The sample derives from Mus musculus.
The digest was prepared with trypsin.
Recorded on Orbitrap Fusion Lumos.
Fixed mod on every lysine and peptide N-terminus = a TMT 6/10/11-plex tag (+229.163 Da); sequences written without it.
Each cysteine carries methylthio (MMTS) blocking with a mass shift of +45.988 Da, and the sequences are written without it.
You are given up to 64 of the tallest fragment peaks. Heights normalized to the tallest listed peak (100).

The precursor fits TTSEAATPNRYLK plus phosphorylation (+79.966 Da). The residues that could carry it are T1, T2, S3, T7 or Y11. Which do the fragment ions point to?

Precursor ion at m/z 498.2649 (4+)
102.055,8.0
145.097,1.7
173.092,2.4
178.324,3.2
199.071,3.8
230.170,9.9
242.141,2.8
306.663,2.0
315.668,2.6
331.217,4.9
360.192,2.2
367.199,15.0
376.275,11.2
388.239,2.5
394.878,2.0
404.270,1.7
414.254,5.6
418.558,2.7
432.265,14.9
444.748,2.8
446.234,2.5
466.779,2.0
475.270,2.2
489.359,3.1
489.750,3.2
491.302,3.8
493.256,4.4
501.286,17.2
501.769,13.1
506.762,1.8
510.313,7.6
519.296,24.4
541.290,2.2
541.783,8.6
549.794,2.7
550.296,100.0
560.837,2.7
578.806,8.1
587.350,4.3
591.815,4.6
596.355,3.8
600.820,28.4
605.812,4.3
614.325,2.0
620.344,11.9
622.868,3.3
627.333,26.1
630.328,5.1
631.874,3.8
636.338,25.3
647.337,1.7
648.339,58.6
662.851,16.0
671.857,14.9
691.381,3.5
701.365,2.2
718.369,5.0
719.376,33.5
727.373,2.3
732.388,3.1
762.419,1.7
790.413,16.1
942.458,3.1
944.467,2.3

The site is Y11, that is, TTSEAATPNRY(ph)LK. Take y6³⁺ at 367.199, y5²⁺ at 501.769 and y6²⁺ at 550.296: this evidence fits Y11 and not T7. Supporting ion data: y6²⁺ at 550.296, b4 at 648.339 and b5 at 719.376. Fit: Y11, not S3. It is Y11, and not T2, that fits y6²⁺ at 550.296, b4 at 648.339 and b5 at 719.376.

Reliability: 0.99
Peak assignments: 102.055: imm(E), 145.097: internal AT-CO, 173.092: internal AT, 230.170: intact tag, 331.217: b1, 367.199: y6³⁺, 376.275: y1, 404.270: a2, 414.254: b2-H2O, 432.265: b2, 444.748: y4²⁺, 489.359: y2, 491.302: a3, 493.256: y5-NH3²⁺, 501.286: b3-H2O, 501.769: y5²⁺, 519.296: b3, 541.783: y6-NH3²⁺, 550.296: y6²⁺, 591.815: y7-H2O²⁺, 600.820: y7²⁺, 620.344: a4, 627.333: y8-H2O²⁺, 630.328: b4-H2O, 636.338: y8²⁺, 648.339: b4, 662.851: y9-H2O²⁺, 671.857: y9²⁺, 691.381: a5, 701.365: b5-H2O, 719.376: b5, 727.373: y10-H2O²⁺, 732.388: y3, 762.419: a6, 790.413: b6